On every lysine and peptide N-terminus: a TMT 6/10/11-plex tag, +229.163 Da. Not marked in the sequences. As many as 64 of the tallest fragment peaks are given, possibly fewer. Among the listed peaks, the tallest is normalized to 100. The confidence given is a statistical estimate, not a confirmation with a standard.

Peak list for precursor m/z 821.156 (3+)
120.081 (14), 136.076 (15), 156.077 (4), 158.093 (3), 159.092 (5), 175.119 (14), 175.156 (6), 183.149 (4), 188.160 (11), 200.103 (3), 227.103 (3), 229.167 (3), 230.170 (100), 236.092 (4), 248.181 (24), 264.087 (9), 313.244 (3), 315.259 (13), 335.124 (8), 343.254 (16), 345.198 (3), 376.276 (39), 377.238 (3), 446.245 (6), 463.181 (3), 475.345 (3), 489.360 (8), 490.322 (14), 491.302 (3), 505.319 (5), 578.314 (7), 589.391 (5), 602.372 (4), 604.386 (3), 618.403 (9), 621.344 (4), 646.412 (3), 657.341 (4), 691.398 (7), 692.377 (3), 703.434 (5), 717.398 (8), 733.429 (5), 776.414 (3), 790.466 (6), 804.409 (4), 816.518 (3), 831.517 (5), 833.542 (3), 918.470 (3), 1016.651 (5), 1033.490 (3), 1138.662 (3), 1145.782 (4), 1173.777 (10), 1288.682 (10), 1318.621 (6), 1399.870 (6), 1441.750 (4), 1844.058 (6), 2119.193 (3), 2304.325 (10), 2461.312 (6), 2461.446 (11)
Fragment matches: 376.276 y1 +K, 489.360 y2 +I, 618.403 y3 +E, 733.429 y4 +D, 1288.682 y9, 2119.193 y15, 343.254 b1 +I, 490.322 b2 +F, 589.391 b3 +V, 646.412 b4 +G, 703.434 b5 +G, 816.518 b6 +L, 1173.777 b7 +K, 1399.870 b9 +PE, 1844.058 b13, 315.259 a1, 1145.782 a7, 2461.446 p, 120.081 imm. F, 230.170 intact tag
Rank 1: IFVGGLKPELTDDEIK
Match confidence: 99%
Theoretical neutral mass: 2460.4448 Da | Cleavages seen: 12 of 15 | Neutral mass: 2460.446 Da

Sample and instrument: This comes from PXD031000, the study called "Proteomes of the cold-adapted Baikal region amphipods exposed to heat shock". The sample: organism: Eulimnogammarus verrucosus; material: whole body; mixed conditions: heat shock (24.6 °C, 24 h), control 6 °C before and after exposition, pooled reference. Cleaved with trypsin. The mass spectrometer was Q Exactive. Fragment m/z values are singly charged equivalents where a charge could be assigned, and as recorded otherwise.